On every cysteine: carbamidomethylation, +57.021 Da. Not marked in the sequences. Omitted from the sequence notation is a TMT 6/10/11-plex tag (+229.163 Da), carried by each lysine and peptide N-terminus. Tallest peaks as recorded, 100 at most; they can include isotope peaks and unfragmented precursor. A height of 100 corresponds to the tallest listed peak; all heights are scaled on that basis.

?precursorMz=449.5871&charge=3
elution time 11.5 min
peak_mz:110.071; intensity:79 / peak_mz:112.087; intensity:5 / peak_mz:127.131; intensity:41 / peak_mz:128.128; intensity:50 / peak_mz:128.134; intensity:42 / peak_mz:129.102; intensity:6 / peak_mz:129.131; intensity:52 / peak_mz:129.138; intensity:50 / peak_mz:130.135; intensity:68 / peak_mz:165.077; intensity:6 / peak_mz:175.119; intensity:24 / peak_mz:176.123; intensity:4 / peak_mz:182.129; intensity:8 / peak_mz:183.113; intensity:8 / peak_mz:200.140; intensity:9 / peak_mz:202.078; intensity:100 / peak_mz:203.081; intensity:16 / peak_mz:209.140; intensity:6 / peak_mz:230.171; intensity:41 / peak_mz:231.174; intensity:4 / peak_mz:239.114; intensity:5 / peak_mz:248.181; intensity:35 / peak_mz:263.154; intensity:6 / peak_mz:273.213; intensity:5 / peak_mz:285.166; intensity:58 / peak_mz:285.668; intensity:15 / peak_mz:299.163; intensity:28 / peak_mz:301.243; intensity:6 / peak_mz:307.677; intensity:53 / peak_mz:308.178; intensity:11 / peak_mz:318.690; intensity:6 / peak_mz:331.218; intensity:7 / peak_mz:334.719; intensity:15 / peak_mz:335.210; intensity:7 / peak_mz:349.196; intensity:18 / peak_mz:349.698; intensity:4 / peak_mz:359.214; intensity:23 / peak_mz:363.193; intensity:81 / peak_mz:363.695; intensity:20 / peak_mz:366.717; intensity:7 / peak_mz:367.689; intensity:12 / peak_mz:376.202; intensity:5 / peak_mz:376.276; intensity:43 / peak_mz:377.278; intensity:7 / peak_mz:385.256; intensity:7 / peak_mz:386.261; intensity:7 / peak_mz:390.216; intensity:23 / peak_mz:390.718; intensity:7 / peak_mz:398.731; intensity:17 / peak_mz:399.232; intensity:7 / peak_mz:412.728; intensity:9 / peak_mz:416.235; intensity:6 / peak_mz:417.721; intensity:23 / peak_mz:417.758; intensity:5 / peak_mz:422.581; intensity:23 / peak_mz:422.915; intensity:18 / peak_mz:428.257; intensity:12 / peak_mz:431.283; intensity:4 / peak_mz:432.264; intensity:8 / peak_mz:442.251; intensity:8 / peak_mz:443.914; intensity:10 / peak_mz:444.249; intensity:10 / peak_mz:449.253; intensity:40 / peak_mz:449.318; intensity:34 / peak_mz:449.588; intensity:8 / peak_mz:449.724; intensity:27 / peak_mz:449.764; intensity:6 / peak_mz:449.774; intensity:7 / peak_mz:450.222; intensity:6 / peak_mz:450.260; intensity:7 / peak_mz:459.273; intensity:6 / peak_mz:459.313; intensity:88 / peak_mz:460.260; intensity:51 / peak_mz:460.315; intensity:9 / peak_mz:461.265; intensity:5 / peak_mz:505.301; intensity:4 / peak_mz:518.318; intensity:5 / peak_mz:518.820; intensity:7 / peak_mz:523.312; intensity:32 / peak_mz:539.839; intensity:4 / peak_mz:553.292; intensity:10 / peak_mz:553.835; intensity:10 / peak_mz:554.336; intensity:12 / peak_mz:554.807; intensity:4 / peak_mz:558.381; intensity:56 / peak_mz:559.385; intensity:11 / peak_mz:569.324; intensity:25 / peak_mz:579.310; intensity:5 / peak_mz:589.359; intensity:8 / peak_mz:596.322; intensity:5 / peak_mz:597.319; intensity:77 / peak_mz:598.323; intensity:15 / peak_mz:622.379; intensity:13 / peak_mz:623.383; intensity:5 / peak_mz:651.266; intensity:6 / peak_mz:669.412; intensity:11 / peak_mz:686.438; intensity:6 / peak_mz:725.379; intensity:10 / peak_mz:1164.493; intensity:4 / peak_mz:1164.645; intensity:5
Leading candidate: ETHQVM(+15.99)K (very strong, 98%)
Molecular formula: C52[13C]8H101N13[15N]2O17S; Monoisotopic mass: 1345.7430 Da; Error: -2.6 ppm; Intensity explained: 57%; Observed mass: 1345.739 Da
Peak annotations:
| m/z | ion |
|---|---|
| 459.313 | y2-CH4SO |
| 363.193 | b4^2 |
| 110.071 | immonium H |
| 597.319 | b3 |
| 130.135 | reporter |
| 558.381 | y3-CH4SO |
| 129.131 | reporter |
| 460.260 | b2 |
| 129.138 | reporter |
| 128.128 | reporter |
| 376.276 | y1 |
| 128.134 | reporter |
| 127.131 | reporter |
| 230.171 | tag ion |
| 523.312 | y2 |
| 299.163 | b3^2 |
| 569.324 | a3 |
| 359.214 | b1 |
| 363.695 | b4^2 M+1 |
| 598.323 | b3 M+1 |
| 622.379 | y3 |
| 428.257 | precursor-CH4SO^3 |
| 559.385 | y3-CH4SO M+1 |
| 443.914 | precursor-NH3^3 |
| 444.249 | precursor-NH3^3 M+1 |
| 725.379 | b4 |
| 412.728 | b5^2 |
| 460.315 | y2-CH4SO M+1 |
| 442.251 | b2-H2O |
| 449.588 | precursor^3 |
| 432.264 | a2 |
| 331.218 | a1 |
| 377.278 | y1 M+1 |
| 686.438 | y4-CH4SO |
| 623.383 | y3 M+1 |
| 461.265 | b2 M+1 |
| 579.310 | b3-H2O |
| 231.174 | tag ion M+1 |
| 505.301 | y2-H2O |

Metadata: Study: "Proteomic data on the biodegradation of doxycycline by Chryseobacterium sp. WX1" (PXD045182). Source organism: Chryseobacterium sp. P567. Recorded for this sample: strain: WX1; material: cells; time: 24 h; medium: doxycycline degradation medium. Digest: trypsin. Acquisition details: instrument Orbitrap Exploris 480, fragmentation HCD.